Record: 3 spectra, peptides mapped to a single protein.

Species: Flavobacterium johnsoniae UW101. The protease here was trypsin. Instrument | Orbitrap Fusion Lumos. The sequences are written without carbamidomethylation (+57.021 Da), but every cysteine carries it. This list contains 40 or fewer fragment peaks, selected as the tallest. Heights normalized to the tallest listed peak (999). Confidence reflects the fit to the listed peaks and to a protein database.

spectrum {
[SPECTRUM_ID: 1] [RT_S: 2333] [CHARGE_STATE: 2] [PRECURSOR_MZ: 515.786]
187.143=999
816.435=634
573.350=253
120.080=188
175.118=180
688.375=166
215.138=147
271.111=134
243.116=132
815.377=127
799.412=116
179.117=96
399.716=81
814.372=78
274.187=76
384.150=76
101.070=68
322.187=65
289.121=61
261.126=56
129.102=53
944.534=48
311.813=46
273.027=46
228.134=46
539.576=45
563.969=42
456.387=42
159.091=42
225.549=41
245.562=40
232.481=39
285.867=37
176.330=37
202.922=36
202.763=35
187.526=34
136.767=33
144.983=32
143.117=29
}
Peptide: TIQDWIVR, very high
Annotated peaks: 175.118 y1, 274.187 y2, 573.350 y4, 688.375 y5, 816.435 y6, 215.138 b2, 799.412 y6-NH3, 399.716 y6-H2O²⁺, 187.143 a2, 101.070 immonium Q, 159.091 immonium W

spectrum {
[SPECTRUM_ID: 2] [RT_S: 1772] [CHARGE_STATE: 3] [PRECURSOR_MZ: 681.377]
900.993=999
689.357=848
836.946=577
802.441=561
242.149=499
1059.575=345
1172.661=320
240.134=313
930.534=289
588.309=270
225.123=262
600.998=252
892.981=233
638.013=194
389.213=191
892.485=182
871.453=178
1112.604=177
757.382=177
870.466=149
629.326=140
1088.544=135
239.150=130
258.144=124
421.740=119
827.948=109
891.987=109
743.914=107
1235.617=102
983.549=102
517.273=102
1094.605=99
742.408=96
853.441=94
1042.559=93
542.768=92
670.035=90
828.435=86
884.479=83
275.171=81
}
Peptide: LQKGESNILEKITAQNQK, very high
Annotated peaks: 275.171 y2, 389.213 y3, 517.273 y4, 588.309 y5, 689.357 y6, 802.441 y7, 930.534 y8, 1059.575 y9, 1172.661 y10, 743.914 y13²⁺, 836.946 y15²⁺, 900.993 y16²⁺, 600.998 y16³⁺, 242.149 b2, 757.382 b7, 870.466 b8, 983.549 b9, 884.479 b16²⁺, 258.144 y2-NH3, 1042.559 y9-NH3, 827.948 y15-H2O²⁺, 828.435 y15-NH3²⁺, 891.987 y16-H2O²⁺, 892.485 y16-NH3²⁺, 225.123 b2-NH3, 853.441 b8-NH3, 892.981 y16-NH3²⁺+i

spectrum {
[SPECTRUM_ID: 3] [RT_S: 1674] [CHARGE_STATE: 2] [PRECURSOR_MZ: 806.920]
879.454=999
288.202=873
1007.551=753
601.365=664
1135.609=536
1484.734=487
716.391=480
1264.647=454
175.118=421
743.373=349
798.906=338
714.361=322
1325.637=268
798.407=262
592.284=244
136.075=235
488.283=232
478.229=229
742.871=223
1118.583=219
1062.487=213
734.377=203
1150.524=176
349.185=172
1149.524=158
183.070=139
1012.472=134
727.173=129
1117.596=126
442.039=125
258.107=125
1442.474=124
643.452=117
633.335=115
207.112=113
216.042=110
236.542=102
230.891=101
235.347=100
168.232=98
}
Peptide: KGYEQKYDIAELR, very high
Annotated peaks: 175.118 y1, 288.202 y2, 488.283 y4, 601.365 y5, 716.391 y6, 879.454 y7, 1007.551 y8, 1135.609 y9, 1264.647 y10, 714.361 y11²⁺, 1484.734 y12, 742.871 y12²⁺, 349.185 b3, 478.229 b4, 734.377 b6, 1012.472 b8, 1325.637 b11, 1117.596 y9-H2O, 1118.583 y9-NH3, 798.407 precursor-NH3²⁺, 258.107 internal EQ, 136.075 immonium Y, 743.373 y12²⁺+i, 798.906 precursor-NH3²⁺+i

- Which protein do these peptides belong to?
  Heavy metal efflux pump, CzcA family (Fjoh_4462, A5FBE9).

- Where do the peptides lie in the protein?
  KGYEQKYDIAELR (149-161), TIQDWIVR (162-169), LQKGESNILEKITAQNQK (1203-1220).

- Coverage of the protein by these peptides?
  In residues: 39 of 1446, or 3%.